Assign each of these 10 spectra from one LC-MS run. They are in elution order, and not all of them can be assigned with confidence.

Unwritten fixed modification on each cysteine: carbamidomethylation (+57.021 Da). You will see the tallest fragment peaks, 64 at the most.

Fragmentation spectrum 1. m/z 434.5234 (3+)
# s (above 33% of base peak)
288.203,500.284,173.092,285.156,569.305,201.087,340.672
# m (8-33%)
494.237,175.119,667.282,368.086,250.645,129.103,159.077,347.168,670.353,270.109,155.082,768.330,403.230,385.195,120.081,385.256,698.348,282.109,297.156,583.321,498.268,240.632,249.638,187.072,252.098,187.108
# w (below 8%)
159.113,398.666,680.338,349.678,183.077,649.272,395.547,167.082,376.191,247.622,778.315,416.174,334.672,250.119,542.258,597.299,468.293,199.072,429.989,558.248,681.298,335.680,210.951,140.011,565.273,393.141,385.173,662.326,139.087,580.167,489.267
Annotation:
immonium F: 120.081
a2: 159.077
y1: 175.119
b2: 187.072
y4(2+): 247.622
y3: 347.168
y4: 494.237
b6-H3PO4: 542.258
y10(2+): 558.248
y5: 565.273
y6: 662.326
Proposed peptides:
* DAAKSS[+79.9663]PAFGDR	leaning, 65%
* DAAKS[+79.9663]SPAFGDR	doubtful, 25%
Organism: Homo sapiens

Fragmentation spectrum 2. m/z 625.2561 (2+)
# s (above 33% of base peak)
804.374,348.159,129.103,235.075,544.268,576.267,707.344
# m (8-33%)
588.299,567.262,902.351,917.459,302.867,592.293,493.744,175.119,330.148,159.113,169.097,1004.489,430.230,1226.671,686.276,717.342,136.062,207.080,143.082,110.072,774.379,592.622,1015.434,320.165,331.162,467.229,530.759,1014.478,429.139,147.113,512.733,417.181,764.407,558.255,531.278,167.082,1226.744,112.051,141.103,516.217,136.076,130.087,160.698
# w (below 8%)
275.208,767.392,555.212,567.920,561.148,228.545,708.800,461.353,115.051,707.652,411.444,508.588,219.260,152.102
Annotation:
y1-H2O: 129.103
y1-NH3: 130.087
y1: 147.113
a2: 207.080
b2: 235.075
a3: 320.165
b3-H2O: 330.148
y3-H3PO4: 331.162
b3: 348.159
b4-H2O: 417.181
y3: 429.139
y4-H3PO4: 430.230
y5-H3PO4: 531.278
prec-H3PO4(2+): 576.267
y6-H3PO4: 588.299
y6: 686.276
y7-H3PO4: 717.342
y8-H3PO4: 804.374
y8: 902.351
y9-H3PO4: 917.459
y10-H3PO4: 1004.489
y9: 1015.434
Proposed peptides:
* M[+15.9949]SISEGTVS[+79.9663]DK	confident, 99%
PTMs: oxidation on M1 and phosphorylation on S9; Backbone bonds with an ion: 5 of 10; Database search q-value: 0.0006; Organism: Homo sapiens

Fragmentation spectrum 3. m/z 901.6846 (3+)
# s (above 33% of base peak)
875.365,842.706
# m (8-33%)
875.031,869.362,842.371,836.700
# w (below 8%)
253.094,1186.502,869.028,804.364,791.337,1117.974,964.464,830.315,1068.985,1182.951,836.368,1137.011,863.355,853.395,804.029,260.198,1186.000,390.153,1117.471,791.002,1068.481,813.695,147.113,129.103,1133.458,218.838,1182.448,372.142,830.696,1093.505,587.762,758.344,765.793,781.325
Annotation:
y1-H2O: 129.103
y1: 147.113
b2: 253.094
y2: 260.198
b3-H2O: 372.142
b3: 390.153
b10-H3PO4(2+): 587.762
b12(2+): 765.793
b13-H3PO4(2+): 781.325
b13(2+): 830.315
prec-H3PO4(3+): 869.028
prec-H3PO4(3+) iso1: 869.362
Proposed peptides:
* DHHS[+79.9663]THYRASEEEPEY[+79.9663]GEEIK	doubtful, 35%
* DHHSTHYRAS[+79.9663]EEEPEY[+79.9663]GEEIK	doubtful, 30%
* DHHST[+79.9663]HYRASEEEPEY[+79.9663]GEEIK	doubtful, 15%

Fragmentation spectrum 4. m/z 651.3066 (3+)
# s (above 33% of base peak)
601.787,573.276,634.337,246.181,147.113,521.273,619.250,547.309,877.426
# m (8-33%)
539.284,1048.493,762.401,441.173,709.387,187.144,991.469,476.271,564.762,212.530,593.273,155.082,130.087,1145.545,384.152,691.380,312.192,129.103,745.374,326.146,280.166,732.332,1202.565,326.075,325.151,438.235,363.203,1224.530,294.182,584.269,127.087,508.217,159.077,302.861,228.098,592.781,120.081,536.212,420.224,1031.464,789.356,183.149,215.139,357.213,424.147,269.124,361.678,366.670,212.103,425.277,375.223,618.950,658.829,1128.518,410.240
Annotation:
int(GP-CO): 127.087
y1-H2O: 129.103
y1-NH3: 130.087
y1: 147.113
int(GP): 155.082
b2: 159.077
int(LT-CO): 187.144
int(GPG): 212.103
int(LT): 215.139
b3-H3PO4: 228.098
y2: 246.181
int(PGN): 269.124
int(PLT-H2O): 294.182
int(PLT): 312.192
b4-H3PO4: 325.151
b3: 326.075
int(GPGN): 326.146
y3-H2O: 357.213
y3: 375.223
int(PGND): 384.152
int(PLTI): 425.277
b5-H3PO4: 438.235
y4: 476.271
a5: 508.217
b5: 536.212
b6-H3PO4: 539.284
y5: 547.309
y11-NH3(2+): 564.762
y11(2+): 573.276
y12-H2O(2+): 592.781
y12-NH3(2+): 593.273
y12(2+): 601.787
b6-H2O: 619.250
y6: 634.337
b8-H3PO4: 709.387
b7-H2O: 732.332
y7-NH3: 745.374
y7: 762.401
b8-H2O: 789.356
y8: 877.426
y9: 991.469
y10-NH3: 1031.464
y10: 1048.493
y11-NH3: 1128.518
y11: 1145.545
y12: 1202.565
Proposed peptides:
* TGS[+79.9663]PLTIGPGNDQSATEVK	confident, 98%
PTMs: phosphorylation on S3; Backbone bonds with an ion: 15 of 18; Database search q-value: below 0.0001; Organism: Homo sapiens

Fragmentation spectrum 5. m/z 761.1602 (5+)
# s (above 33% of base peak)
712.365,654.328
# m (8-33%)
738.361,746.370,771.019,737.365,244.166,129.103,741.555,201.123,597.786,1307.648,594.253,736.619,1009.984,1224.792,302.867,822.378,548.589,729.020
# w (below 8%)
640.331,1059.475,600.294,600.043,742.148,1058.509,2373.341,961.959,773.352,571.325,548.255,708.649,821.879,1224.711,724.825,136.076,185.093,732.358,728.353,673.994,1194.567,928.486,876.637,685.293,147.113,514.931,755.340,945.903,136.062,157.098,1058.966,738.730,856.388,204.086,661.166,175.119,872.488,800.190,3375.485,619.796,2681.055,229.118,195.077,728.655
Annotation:
y1-H2O: 129.103
y1: 147.113
y14(3+): 548.255
y14(3+) iso1: 548.589
b10(2+): 597.786
b11(2+): 654.328
y12(2+): 724.825
b13-H2O(2+): 737.365
b13(2+): 746.370
y20(3+): 771.019
y13(2+): 773.352
y14(2+): 821.879
y14(2+) iso1: 822.378
y15-H3PO4(2+): 856.388
y18-H3PO4(2+): 1009.984
y19-H3PO4(2+): 1058.509
y18(2+): 1058.966
y18(2+) iso1: 1059.475
b10: 1194.567
b11: 1307.648
Proposed peptides:
* VKEVHDELEDLPSPPPPLS[+79.9663]PPPTTS[+79.9663]PHKQTEDK	tentative, 60%
* VKEVHDELEDLPSPPPPLS[+79.9663]PPPTTSPHKQT[+79.9663]EDK	doubtful, 15%
* VKEVHDELEDLPSPPPPLS[+79.9663]PPPTT[+79.9663]SPHKQTEDK	doubtful, 10%
* VKEVHDELEDLPSPPPPLS[+79.9663]PPPT[+79.9663]TSPHKQTEDK	doubtful, 5%
Organism: Homo sapiens

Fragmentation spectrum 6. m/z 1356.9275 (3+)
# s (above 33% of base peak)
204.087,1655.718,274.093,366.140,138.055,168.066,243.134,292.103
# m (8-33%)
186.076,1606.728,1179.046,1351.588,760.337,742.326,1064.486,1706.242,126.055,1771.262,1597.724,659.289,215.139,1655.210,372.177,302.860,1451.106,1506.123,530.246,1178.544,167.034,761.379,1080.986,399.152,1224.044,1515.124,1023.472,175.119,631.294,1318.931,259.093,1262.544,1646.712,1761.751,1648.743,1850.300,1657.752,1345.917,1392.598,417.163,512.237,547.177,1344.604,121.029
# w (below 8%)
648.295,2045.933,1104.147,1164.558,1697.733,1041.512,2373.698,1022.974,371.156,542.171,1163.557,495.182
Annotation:
y1: 175.119
a2: 215.139
b2: 243.134
b3: 372.177
int(EESA): 417.163
b5-H2O: 512.237
b5: 530.246
a6: 631.294
y5: 648.295
b6: 659.289
b7-H2O: 742.326
b7: 760.337
y6: 761.379
y17(2+): 1022.974
y17(2+) iso1: 1023.472
b10: 1041.512
y9: 1064.486
y10: 1163.557
y10 iso1: 1164.558
y20(2+): 1178.544
y20(2+) iso1: 1179.046
y24(2+): 1392.598
y26-NH3(2+): 1506.123
y29-NH3(2+): 1646.712
y29(2+): 1655.210
y31-NH3(2+): 1761.751
Proposed peptides:
* IEESAETPALEDSSSS[+79.9663]PVDSQQHSWQVSTDIENTER	tentative, 50%
* IEESAETPALEDSSS[+79.9663]SPVDSQQHSWQVSTDIENTER	doubtful, 15%
* IEESAETPALEDS[+79.9663]SSSPVDSQQHSWQVSTDIENTER	doubtful, 15%
* IEESAETPALEDSS[+79.9663]SSPVDSQQHSWQVSTDIENTER	doubtful, 10%
Organism: Homo sapiens

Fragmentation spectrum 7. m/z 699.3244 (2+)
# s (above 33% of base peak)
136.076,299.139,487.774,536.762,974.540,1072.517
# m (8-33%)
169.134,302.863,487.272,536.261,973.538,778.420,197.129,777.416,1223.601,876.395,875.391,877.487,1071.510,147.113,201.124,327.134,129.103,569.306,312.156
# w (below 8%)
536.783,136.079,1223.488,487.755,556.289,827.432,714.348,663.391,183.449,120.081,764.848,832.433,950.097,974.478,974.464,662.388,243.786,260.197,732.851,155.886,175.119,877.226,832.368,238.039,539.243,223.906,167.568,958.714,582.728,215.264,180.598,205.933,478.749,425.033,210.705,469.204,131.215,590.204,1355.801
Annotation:
y1-H2O: 129.103
immonium Y: 136.076
y1: 147.113
y2: 260.197
a2: 299.139
int(PVD): 312.156
b2: 327.134
y9-H3PO4(2+): 487.272
y9(2+): 536.261
y6-H3PO4: 662.388
y7-H3PO4: 777.416
y7: 875.391
y7 iso1: 876.395
y9-H3PO4: 973.538
y8: 974.464
y9: 1071.510
Proposed peptides:
* YYPVDGYS[+79.9663]LLK	confident, 99%
PTMs: phosphorylation on S8; Backbone bonds with an ion: 5 of 10

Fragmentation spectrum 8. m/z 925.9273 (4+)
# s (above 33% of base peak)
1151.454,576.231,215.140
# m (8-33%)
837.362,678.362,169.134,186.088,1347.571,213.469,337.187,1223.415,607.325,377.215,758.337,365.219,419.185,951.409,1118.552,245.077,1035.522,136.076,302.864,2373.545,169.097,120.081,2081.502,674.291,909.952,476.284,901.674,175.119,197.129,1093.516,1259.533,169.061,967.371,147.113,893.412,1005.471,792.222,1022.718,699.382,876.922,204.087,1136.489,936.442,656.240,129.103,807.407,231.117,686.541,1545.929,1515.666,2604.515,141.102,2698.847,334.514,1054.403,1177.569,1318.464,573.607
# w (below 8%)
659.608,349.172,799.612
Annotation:
immonium F: 120.081
y1-H2O: 129.103
y1: 147.113
int(PAPA): 337.187
int(PAPV): 365.219
y10(2+): 576.231
y12(2+): 674.291
y14(2+): 758.337
y8: 967.371
b8: 1005.471
y9: 1054.403
b20(2+): 1093.516
b9: 1118.552
y10: 1151.454
b22(2+): 1177.569
y12: 1347.571
y14: 1515.666
Proposed peptides:
* KAEDLDFWLSTT[+79.9663]PPPAPAPAPAPVPSTDECEDAK	tentative, 40%
* KAEDLDFWLS[+79.9663]TTPPPAPAPAPAPVPSTDECEDAK	doubtful, 10%
* KAEDLDFWLST[+79.9663]TPPPAPAPAPAPVPSTDECEDAK	doubtful, 10%

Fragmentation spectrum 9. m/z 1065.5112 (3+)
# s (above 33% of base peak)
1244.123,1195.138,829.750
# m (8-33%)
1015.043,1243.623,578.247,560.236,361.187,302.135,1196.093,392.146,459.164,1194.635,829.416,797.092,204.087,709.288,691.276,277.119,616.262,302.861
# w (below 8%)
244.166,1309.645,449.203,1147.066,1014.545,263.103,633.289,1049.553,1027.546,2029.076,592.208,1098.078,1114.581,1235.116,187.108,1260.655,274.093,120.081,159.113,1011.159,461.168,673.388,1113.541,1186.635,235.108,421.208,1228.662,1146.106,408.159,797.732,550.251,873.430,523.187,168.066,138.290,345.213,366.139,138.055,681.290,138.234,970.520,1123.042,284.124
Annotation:
immonium F: 120.081
a2: 159.113
b2: 187.108
y2: 244.166
b3-H2O: 284.124
b3: 302.135
y3: 345.213
int(DFE): 392.146
int(FEM): 408.159
a4: 421.208
b4: 449.203
int(PPPS[+79.9663]): 459.164
int(DFEM): 523.187
a5: 550.251
b5-H2O: 560.236
b5: 578.247
y7: 673.388
a6: 681.290
b6-H2O: 691.276
b6: 709.288
y10: 970.520
y20(2+): 1014.545
y11: 1027.546
y12: 1114.581
y23-H3PO4(2+): 1146.106
y24-H3PO4(2+): 1194.635
y24-NH3(2+): 1235.116
y24(2+): 1243.623
Proposed peptides:
* SVDFEMPPPS[+79.9663]PPLNLHELSGPAEGASLTPK	fairly confident, 90%
PTMs: phosphorylation on S10; Backbone bonds with an ion: 12 of 29; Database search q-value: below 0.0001; Organism: Homo sapiens

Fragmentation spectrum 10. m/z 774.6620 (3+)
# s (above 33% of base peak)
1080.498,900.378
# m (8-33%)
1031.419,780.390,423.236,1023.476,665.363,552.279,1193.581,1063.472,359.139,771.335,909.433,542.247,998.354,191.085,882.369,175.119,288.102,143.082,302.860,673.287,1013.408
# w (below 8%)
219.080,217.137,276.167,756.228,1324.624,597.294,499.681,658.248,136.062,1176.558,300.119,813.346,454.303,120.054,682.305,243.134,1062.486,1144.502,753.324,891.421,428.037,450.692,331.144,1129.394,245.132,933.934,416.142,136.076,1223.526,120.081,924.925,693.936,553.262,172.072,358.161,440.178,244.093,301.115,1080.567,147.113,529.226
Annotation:
immonium F: 120.081
int(GN): 172.072
y1: 175.119
a2: 191.085
int(MI-CO): 217.137
b2: 219.080
int(LE): 243.134
int(NE): 244.093
int(MI): 245.132
y2: 276.167
b3-H3PO4: 288.102
int(PSD): 300.119
int(GNE): 301.115
int(DLE): 358.161
b4-H3PO4: 359.139
int(GNED): 416.142
y3: 423.236
int(PSDLE): 542.247
y4: 552.279
y10(2+): 597.294
b7-H3PO4: 658.248
y5: 665.363
int(PSDLEM): 673.287
b7: 756.228
b8-H3PO4: 771.335
y6: 780.390
y7-H2O: 891.421
b9-H3PO4: 900.378
y7: 909.433
y16-NH3(2+): 924.925
b9: 998.354
y8: 1023.476
b10-H3PO4: 1031.419
y9-H2O: 1062.486
y9-NH3: 1063.472
y9: 1080.498
b10: 1129.394
b11-H3PO4: 1144.502
y10-NH3: 1176.558
y10: 1193.581
y11: 1324.624
Proposed peptides:
* SMS[+79.9663]APSDLEMIGNEDLEFTR	leaning, 70%
* SMSAPS[+79.9663]DLEMIGNEDLEFTR	doubtful, 20%
Organism: Homo sapiens

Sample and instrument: Species of origin: Homo sapiens. Postmortem brain regions affected in the limbic stage of Alzheimer's disease (Braak III-IV) were compared with control brains by global proteomics, acetylation stoichiometry and phosphoproteomics. The regions are total hippocampus, CA1, entorhinal cortex and perirhinal cortex. Only 7 runs are deposited here, all from Alzheimer's disease tissue, mostly phosphoproteome runs. Sample conditions: material: brain tissue, entorhinal cortex; clinical group: Alzheimer's disease (Braak stage III-IV); extract: Fe(III)-IMAC phosphopeptide enrichment. Digestion was done with trypsin. Instrument: Q Exactive HF; fragmentation: HCD.